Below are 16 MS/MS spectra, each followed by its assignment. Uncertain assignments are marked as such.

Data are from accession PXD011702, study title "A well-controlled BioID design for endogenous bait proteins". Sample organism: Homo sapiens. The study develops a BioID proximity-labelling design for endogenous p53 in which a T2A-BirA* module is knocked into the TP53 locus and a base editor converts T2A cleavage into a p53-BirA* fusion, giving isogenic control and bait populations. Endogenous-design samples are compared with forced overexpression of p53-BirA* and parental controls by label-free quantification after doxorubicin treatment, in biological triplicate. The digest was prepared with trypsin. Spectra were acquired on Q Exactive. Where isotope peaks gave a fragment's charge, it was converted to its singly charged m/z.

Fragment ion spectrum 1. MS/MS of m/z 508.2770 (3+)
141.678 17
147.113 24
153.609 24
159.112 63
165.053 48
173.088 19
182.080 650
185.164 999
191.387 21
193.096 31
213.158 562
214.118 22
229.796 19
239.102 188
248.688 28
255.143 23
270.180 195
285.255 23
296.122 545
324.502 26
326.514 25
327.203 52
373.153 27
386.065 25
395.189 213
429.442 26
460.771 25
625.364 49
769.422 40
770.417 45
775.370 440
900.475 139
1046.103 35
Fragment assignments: 182.08 is y1 | 185.16 is a2 | 213.16 is b2 | 270.18 is b3 | 625.36 is b6-NH3 | 900.48 is b8
Candidate sequences:
1) VIGFKPEEIQTVY (prob. 55%)
Measured neutral mass: 1521.809 Da

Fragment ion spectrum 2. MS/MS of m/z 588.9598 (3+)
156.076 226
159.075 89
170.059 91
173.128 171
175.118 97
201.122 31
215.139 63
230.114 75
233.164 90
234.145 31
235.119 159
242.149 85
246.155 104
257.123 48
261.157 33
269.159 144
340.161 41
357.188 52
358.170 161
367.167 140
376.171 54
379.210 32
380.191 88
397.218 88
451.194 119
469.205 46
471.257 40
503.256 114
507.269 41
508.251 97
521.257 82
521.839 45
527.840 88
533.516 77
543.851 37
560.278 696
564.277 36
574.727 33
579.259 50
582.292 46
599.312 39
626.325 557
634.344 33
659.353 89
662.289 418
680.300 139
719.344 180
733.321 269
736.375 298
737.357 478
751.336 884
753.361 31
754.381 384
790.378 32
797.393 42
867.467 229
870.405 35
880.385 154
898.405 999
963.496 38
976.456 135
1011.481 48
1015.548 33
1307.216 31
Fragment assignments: 175.12 is y1 | 560.28 is b9(2+) | 736.38 is b6-H2O | 737.36 is b6-NH3 | 754.38 is b6 | 867.47 is b7 | 880.39 is y7-H2O | 898.41 is y7 | 1011.48 is y8
Candidate sequences:
1) SHRHHVLHDQEVDR (prob. 25%)
Measured neutral mass: 1763.858 Da

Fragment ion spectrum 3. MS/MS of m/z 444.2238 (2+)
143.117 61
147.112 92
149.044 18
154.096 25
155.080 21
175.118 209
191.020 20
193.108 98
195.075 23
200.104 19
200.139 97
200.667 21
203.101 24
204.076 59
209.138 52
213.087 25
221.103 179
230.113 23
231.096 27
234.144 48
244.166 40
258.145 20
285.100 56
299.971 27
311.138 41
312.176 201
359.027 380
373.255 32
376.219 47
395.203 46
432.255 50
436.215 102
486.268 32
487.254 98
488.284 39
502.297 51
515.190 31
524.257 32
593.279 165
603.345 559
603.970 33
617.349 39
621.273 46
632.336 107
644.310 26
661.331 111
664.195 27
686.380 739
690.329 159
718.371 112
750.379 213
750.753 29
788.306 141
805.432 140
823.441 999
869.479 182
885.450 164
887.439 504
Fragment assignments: 175.12 is y1 | 221.10 is b2-CH4SO | 285.10 is b2 | 373.26 is y3 | 502.30 is y4 | 515.19 is b4 | 603.35 is y5 | 686.38 is y6-CH4SO | 750.38 is y6 | 887.44 is precursor
Candidate sequences:
1) HM(+15.99)TEVVR (prob. 99%)
Mods: oxidation on M2; Calculated monoisotopic mass: 886.4331 Da; Matched intensity: 37%; Cleavages seen: 5 of 6; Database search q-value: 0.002; Measured neutral mass: 886.433 Da

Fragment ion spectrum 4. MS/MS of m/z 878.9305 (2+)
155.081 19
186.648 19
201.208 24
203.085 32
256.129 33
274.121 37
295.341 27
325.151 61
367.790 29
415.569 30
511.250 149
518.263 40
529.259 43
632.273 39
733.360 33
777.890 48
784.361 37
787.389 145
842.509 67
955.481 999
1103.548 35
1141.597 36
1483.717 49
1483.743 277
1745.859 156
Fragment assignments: 155.08 is internal PG | 203.09 is b2 | 256.13 is internal PGT | 274.12 is b3 | 518.26 is y5 | 529.26 is internal PGTSSV | 733.36 is y16-H2O(2+) | 777.89 is y17(2+) | 784.36 is b9-H2O | 787.39 is y8 | 955.48 is y10 | 1141.60 is y12 | 1483.74 is y16
Candidate sequences:
1) MAAPGTSSVPAPTAGNAEK (prob. 90%)
Mods: none; Calculated monoisotopic mass: 1755.8461 Da; Matched intensity: 72%; Cleavages seen: 6 of 18; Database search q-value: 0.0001; Measured neutral mass: 1755.846 Da

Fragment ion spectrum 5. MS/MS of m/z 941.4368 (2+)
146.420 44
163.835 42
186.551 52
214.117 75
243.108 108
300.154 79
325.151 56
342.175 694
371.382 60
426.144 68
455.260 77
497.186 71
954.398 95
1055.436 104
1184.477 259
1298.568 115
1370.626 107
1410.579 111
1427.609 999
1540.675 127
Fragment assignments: 214.12 is b2 | 243.11 is internal NQ | 325.15 is b3-NH3 | 342.18 is b3 | 455.26 is b4 | 954.40 is y6 | 1184.48 is y8 | 1410.58 is y11-NH3 | 1427.61 is y11 | 1540.68 is y12
Candidate sequences:
1) VNQIGSVTESLQAC(+305.07)K (prob. 40%)
Measured neutral mass: 1880.859 Da

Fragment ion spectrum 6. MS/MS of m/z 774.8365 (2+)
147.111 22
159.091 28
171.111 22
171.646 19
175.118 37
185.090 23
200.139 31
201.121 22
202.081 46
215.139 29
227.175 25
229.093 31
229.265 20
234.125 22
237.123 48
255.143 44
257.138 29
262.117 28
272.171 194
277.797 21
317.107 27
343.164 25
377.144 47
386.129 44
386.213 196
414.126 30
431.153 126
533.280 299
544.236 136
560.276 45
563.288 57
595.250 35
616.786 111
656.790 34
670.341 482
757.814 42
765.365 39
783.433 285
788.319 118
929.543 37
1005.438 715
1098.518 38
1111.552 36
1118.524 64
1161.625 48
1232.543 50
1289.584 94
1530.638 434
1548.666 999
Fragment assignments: 175.12 is y1 | 202.08 is internal SN | 229.09 is internal NN | 234.13 is internal FN-CO | 255.14 is y2-NH3 | 262.12 is internal FN | 272.17 is y2 | 317.11 is b3 | 386.21 is y3 | 414.13 is b4-NH3 | 431.15 is b4 | 533.28 is y4 | 544.24 is b5 | 616.79 is y9(2+) | 670.34 is y5 | 783.43 is y6 | 1005.44 is y7 | 1118.52 is y8 | 1232.54 is y9 | 1548.67 is precursor
Candidate sequences:
1) DSNNLC(+119.00)LHFNPR (prob. 90%)
Mods: cysteinylation on C6; Calculated monoisotopic mass: 1547.6609 Da; Matched intensity: 72%; Cleavages seen: 9 of 11; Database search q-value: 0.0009; Measured neutral mass: 1547.658 Da

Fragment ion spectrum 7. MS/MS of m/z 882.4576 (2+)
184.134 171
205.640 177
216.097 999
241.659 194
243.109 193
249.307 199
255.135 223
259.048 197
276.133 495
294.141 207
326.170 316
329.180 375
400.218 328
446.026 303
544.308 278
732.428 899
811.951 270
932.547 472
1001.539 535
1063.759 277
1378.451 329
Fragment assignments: 216.10 is b2 | 276.13 is y2-H2O | 294.14 is y2 | 329.18 is b3 | 400.22 is b4 | 1001.54 is b9
Candidate sequences:
1) TNIAFLQNVLNNQQF (prob. 90%)
Mods: none; Calculated monoisotopic mass: 1762.9002 Da; Matched intensity: 40%; Cleavages seen: 5 of 14; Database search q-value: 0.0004; Measured neutral mass: 1762.901 Da

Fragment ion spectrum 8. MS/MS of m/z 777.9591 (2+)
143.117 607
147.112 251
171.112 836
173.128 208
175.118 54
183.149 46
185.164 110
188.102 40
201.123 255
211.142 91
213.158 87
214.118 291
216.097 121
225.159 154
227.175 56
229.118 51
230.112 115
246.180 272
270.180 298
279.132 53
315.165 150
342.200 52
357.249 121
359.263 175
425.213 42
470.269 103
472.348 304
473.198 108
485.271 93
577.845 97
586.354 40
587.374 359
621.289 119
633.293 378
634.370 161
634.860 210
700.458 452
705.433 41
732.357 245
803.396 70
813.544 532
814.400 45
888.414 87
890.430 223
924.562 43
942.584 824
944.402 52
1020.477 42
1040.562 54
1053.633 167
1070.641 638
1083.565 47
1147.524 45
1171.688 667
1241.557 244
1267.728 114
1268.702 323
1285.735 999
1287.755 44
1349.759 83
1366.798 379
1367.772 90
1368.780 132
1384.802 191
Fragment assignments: 143.12 is a2 | 147.11 is y1 | 171.11 is b2 | 185.16 is internal LV-CO | 188.10 is internal NT-CO | 201.12 is internal LD-CO | 213.16 is internal LV | 214.12 is internal VN | 216.10 is internal NT | 227.18 is internal LL | 229.12 is internal LD | 230.11 is internal TQ | 246.18 is y2 | 270.18 is b3 | 315.17 is internal VNT | 342.20 is internal LLD | 359.26 is y3 | 472.35 is y4 | 473.20 is internal NTQE | 485.27 is b5 | 586.35 is y10(2+) | 587.37 is y5 | 634.37 is y11-H2O(2+) | 634.86 is y11-NH3(2+) | 700.46 is y6 | 813.54 is y7 | 942.58 is y8 | 1070.64 is y9 | 1083.57 is b10 | 1171.69 is y10 | 1267.73 is y11-H2O | 1268.70 is y11-NH3 | 1285.74 is y11 | 1366.80 is y12-H2O | 1367.77 is y12-NH3 | 1368.78 is y12-NH3 13C | 1384.80 is y12
Candidate sequences:
1) AVVNTQELLDLLVK (prob. 99%)
Mods: none; Calculated monoisotopic mass: 1553.9029 Da; Matched intensity: 78%; Cleavages seen: 12 of 13; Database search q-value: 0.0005; Measured neutral mass: 1553.904 Da

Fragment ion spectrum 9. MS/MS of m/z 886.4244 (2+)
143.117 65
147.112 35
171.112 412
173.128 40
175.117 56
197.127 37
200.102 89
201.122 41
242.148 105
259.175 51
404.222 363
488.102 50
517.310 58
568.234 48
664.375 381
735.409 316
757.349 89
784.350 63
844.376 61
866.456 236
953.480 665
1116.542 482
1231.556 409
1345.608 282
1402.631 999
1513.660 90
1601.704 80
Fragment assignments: 143.12 is a2 | 171.11 is b2 | 175.12 is y1 | 200.10 is internal AQ | 242.15 is b3 | 404.22 is y3 | 517.31 is y4 | 664.38 is y5 | 735.41 is y6 | 866.46 is y7 | 953.48 is y8 | 1116.54 is y9 | 1231.56 is y10 | 1345.61 is y11 | 1402.63 is y12 | 1513.66 is y13-NH3
Candidate sequences:
1) VAAQGNDYSMAFLTQR (prob. 99%)
Mods: none; Calculated monoisotopic mass: 1770.8359 Da; Matched intensity: 89%; Cleavages seen: 13 of 15; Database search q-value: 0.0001; Measured neutral mass: 1770.834 Da

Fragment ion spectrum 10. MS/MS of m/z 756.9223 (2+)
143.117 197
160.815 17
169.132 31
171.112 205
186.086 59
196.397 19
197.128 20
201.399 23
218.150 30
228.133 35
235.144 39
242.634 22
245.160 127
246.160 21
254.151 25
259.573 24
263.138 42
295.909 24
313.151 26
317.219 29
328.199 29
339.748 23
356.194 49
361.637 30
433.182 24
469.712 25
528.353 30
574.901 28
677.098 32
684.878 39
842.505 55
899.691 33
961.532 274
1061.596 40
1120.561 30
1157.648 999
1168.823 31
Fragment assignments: 143.12 is a2 | 169.13 is internal PV-CO | 171.11 is b2 | 186.09 is internal GQ | 197.13 is internal PV | 218.15 is y2 | 228.13 is b3 | 317.22 is y3 | 328.20 is a4 | 356.19 is b4 | 961.53 is y10 | 1157.65 is y12
Candidate sequences:
1) AVGQPVSTGGQTLVAK (prob. 90%)
Mods: none; Calculated monoisotopic mass: 1511.8308 Da; Matched intensity: 70%; Cleavages seen: 6 of 15; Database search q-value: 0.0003; Measured neutral mass: 1511.830 Da

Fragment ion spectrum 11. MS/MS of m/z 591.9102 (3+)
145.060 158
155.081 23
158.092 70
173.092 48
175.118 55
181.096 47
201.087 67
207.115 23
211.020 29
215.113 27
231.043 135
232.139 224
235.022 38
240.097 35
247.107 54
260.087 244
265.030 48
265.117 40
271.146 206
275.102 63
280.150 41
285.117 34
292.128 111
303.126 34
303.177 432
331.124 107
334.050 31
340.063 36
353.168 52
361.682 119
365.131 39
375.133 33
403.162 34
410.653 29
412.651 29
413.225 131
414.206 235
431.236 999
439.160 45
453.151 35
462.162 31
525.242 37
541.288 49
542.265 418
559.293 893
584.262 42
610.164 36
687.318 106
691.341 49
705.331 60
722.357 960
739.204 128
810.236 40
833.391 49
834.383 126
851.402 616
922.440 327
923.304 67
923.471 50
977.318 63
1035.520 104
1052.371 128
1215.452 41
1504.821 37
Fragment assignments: 145.06 is b2 | 158.09 is y1-NH3 | 173.09 is internal AE-CO | 175.12 is y1 | 201.09 is internal AE | 215.11 is y2-NH3 | 232.14 is y2 | 260.09 is b3 | 280.15 is y5(2+) | 292.13 is internal YQ | 303.18 is y3 | 331.12 is b4 | 353.17 is y6-NH3(2+) | 361.68 is y6(2+) | 413.23 is y4-H2O | 414.21 is y4-NH3 | 431.24 is y4 | 542.27 is y5-NH3 | 559.29 is y5 | 705.33 is y6-NH3 | 722.36 is y6 | 739.20 is b5 | 833.39 is y7-H2O | 851.40 is y7 | 922.44 is y8 | 1035.52 is y9 | 1052.37 is b8
Candidate sequences:
1) SGDAC(+305.07)IAEYQQAGR (prob. 90%)
Mods: glutathionylation on C5; Calculated monoisotopic mass: 1772.7094 Da; Matched intensity: 78%; Cleavages seen: 12 of 13; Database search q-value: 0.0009; Measured neutral mass: 1772.709 Da

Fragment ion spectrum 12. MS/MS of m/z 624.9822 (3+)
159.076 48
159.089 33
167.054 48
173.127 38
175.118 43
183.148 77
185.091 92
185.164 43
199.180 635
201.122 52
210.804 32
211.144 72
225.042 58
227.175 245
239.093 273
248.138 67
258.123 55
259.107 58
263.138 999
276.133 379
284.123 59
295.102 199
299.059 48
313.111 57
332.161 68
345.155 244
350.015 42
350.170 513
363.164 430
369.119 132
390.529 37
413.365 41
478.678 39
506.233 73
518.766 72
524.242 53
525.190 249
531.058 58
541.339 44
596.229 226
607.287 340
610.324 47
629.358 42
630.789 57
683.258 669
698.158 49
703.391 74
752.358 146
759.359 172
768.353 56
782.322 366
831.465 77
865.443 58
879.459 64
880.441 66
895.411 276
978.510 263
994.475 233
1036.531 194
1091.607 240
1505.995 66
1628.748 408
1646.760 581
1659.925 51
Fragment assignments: 159.08 is internal SA | 173.13 is internal LS-CO | 175.12 is y1 | 199.18 is a2 | 201.12 is internal LS | 227.18 is b2 | 525.19 is y4 | 596.23 is y5 | 630.79 is y11(2+) | 683.26 is y6 | 759.36 is y14(2+) | 782.32 is y7 | 879.46 is b8 | 895.41 is y8 | 978.51 is b9 | 994.48 is y9 | 1091.61 is b10 | 1628.75 is y15-H2O | 1646.76 is y15
Candidate sequences:
1) LIEGLSHEVIVSAAC(+119.00)GR (prob. 85%)
Mods: cysteinylation on C15; Calculated monoisotopic mass: 1871.9234 Da; Matched intensity: 46%; Cleavages seen: 10 of 16; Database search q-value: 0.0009; Measured neutral mass: 1871.925 Da

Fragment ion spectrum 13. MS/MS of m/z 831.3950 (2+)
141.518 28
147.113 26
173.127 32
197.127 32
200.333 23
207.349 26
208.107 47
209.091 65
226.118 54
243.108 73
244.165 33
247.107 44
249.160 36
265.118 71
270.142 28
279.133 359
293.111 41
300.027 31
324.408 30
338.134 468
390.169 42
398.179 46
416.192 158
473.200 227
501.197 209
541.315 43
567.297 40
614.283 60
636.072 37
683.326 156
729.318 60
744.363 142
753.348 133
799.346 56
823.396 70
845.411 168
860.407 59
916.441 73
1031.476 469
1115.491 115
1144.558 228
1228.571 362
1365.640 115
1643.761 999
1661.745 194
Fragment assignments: 208.11 is b2-H2O | 209.09 is b2-NH3 | 226.12 is b2 | 265.12 is internal EY-CO | 279.13 is y2 | 293.11 is internal EY | 338.13 is b3-NH3 | 398.18 is y3-H2O | 416.19 is y3 | 501.20 is b4-NH3 | 614.28 is b5-NH3 | 683.33 is b13-H2O(2+) | 744.36 is y7 | 845.41 is y8 | 916.44 is y9 | 1031.48 is y10 | 1115.49 is b11-H2O | 1144.56 is y11 | 1228.57 is b12-H2O | 1365.64 is b13-H2O
Candidate sequences:
1) QPEYLDATGGTLHPY (prob. 99%)
Mods: none; Calculated monoisotopic mass: 1660.7733 Da; Matched intensity: 59%; Cleavages seen: 8 of 14; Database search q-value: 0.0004; Measured neutral mass: 1660.775 Da

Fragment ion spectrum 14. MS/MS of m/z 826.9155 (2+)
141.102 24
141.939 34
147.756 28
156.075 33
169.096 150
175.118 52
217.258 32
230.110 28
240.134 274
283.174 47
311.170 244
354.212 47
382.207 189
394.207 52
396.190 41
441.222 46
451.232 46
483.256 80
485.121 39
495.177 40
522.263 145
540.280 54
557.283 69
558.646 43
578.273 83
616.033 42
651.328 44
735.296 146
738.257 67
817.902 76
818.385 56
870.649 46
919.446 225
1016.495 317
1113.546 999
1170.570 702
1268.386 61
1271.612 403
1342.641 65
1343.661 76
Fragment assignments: 141.10 is a2 | 169.10 is b2 | 240.13 is b3 | 283.17 is a4 | 311.17 is b4 | 354.21 is a5 | 382.21 is b5 | 483.26 is b6 | 522.26 is b7-H2O | 540.28 is b7 | 557.28 is y11(2+) | 651.33 is y6 | 817.90 is precursor-H2O(2+) | 919.45 is y9 | 1016.50 is y10 | 1113.55 is y11 | 1170.57 is y12 | 1271.61 is y13 | 1342.64 is y14
Candidate sequences:
1) PAAAATGPPPGNTSSTQK (prob. 99%)
Mods: none; Calculated monoisotopic mass: 1651.8166 Da; Matched intensity: 79%; Cleavages seen: 9 of 17; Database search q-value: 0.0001; Measured neutral mass: 1651.816 Da

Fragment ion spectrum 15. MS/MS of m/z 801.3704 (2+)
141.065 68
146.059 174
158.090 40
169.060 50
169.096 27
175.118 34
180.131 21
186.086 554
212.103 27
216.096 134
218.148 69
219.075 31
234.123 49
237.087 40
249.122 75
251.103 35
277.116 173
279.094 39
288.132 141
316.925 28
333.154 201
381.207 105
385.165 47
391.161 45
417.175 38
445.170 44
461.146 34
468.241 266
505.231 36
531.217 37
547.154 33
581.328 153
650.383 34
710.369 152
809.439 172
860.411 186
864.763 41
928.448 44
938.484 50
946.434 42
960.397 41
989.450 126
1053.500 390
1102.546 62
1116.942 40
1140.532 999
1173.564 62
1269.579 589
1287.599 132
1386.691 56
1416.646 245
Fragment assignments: 158.09 is a2 | 169.06 is b2-NH3 | 186.09 is b2 | 218.15 is y2 | 249.12 is internal FE-CO | 251.10 is internal SY | 277.12 is internal FE | 333.15 is b3 | 381.21 is y3 | 391.16 is internal NFE | 445.17 is b4-NH3 | 461.15 is internal ESDE | 468.24 is y4 | 531.22 is b5-H2O | 581.33 is y5 | 710.37 is y6 | 809.44 is y7 | 938.48 is y8 | 1053.50 is y9 | 1140.53 is y10 | 1269.58 is y11 | 1416.65 is y12
Candidate sequences:
1) ANFESDEVELSYAK (prob. 99%)
Mods: none; Calculated monoisotopic mass: 1600.7257 Da; Matched intensity: 71%; Cleavages seen: 11 of 13; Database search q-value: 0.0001; Measured neutral mass: 1600.726 Da

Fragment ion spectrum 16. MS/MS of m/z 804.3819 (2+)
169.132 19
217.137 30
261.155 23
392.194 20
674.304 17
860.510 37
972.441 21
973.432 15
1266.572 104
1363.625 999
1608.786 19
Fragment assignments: 217.14 is a2 | 261.16 is y3 | 392.19 is y4 | 1266.57 is y12 | 1363.63 is y13
Candidate sequences:
1) IMPPTQSQFGEMGGK (prob. 90%)
Mods: none; Calculated monoisotopic mass: 1606.7483 Da; Matched intensity: 90%; Cleavages seen: 4 of 14; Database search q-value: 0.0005; Measured neutral mass: 1606.749 Da